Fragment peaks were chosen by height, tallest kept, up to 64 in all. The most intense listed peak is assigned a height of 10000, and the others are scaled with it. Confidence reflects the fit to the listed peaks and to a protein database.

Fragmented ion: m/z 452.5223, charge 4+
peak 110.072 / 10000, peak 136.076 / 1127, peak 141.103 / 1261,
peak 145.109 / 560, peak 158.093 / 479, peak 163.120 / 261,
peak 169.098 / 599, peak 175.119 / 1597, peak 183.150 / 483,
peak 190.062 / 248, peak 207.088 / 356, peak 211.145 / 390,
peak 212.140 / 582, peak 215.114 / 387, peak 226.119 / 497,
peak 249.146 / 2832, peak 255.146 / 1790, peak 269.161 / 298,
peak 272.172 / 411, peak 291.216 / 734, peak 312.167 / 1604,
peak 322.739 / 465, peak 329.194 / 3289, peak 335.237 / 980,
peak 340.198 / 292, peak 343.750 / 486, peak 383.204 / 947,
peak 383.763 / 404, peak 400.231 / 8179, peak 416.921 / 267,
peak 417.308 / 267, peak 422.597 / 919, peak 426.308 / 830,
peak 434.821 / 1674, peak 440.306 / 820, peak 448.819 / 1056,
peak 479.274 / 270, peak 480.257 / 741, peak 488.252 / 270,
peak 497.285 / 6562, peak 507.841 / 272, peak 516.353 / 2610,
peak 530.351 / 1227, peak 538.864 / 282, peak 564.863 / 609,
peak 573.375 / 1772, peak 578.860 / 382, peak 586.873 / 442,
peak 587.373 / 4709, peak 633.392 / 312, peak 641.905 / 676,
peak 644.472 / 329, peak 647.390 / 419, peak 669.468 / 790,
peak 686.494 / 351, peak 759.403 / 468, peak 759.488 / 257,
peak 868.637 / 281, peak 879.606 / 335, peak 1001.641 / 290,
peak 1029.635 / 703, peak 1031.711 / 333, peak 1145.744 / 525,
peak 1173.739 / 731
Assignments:
- y1 +R, 175.119
- y2 +P, 272.172
- y3 +G, 329.194
- y4 +A, 400.231
- y5 +P, 497.285
- y5++, 249.146
- b1 +(itraq4)-K(itraq4), 417.308
- b3 +LR, 686.494
- b3++, 343.750
- b5++ +PL, 448.819
- b6++ +Y, 530.351
- b7 +N, 1173.739
- b7++, 587.373
- y1-NH3, 158.093
- y2-NH3, 255.146
- y3-NH3, 312.167
- y4-NH3, 383.204
- y5-NH3, 480.257
- b3-NH3, 669.468
- b3-NH3++, 335.237
- b4-NH3++, 383.763
- b5-NH3, 879.606
- b5-NH3++, 440.306
- b7-NH3++, 578.860
- b8-NH3++, 647.390
- a7, 1145.744
- int. PA-CO, 141.103
- int. PA, 169.098
- int. PL-CO, 183.150
- int. PL, 211.145
- int. PAG, 226.119
- int. PLYN, 488.252
- H immonium, 110.072
- Y immonium, 136.076
- whole tag, 145.109
Ranking:
* (itraq4)-K(itraq4)LRPLYNHPAGPR | 99%
PTMs: an iTRAQ 4-plex tag on the N-terminus and an iTRAQ 4-plex tag on K1; Elemental formula: C77[13C]6H135N25[15N]2O18; Precursor error: -1.1 ppm; Matched intensity: 77%; Stretches of unproven order: L2-R3, P4-L5

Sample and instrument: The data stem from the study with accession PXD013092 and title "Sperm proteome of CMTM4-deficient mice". Sample from Mus musculus. Sample details: material: sperm; itraq mix: Cmtm4 knockout and wild type. Peptides were produced with trypsin as the protease. These spectra were measured on Q Exactive.